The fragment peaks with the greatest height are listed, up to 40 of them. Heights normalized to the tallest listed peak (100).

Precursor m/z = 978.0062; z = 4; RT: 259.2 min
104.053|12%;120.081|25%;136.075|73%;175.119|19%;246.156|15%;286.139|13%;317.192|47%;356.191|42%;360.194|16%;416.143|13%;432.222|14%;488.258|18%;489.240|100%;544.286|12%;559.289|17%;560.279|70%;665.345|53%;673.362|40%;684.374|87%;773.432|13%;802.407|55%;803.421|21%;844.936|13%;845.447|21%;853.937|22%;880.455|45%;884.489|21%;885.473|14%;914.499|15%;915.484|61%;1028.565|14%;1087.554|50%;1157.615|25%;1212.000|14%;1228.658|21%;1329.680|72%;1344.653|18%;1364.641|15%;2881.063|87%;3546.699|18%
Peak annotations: [(175.119, "y1"), (246.156, "y2"), (317.192, "y3"), (432.222, "y4"), (489.240, "y5"), (560.279, "y6"), (673.362, "y7"), (802.407, "y8"), (915.484, "y9"), (1028.565, "y10"), (1157.615, "y11"), (1228.658, "y12"), (1329.680, "y13"), (665.345, "y13²⁺"), (803.421, "y15²⁺"), (488.258, "b8²⁺"), (845.447, "b16²⁺"), (360.194, "int. PVY"), (104.053, "imm M"), (136.075, "imm Y")]
Peptide matches:
* RKGNYAERVGAGAPVYMAAVLEYLTAEILELAGN[Deamidated]AAR	0.90
PTMs: deamidation on N34 | Formula: C173H278N48O53S | Matched intensity: 58% | Backbone bonds with an ion: 16 of 36 | Measured neutral mass: 3907.996 Da | Order not fixed by the main ion series: R1-R8, V9-Y16, M17-E22, Y23-L24

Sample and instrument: The sample was taken from Homo sapiens. Sample conditions: material: cell line; strain: TOV112DR. Dissociation method: HCD.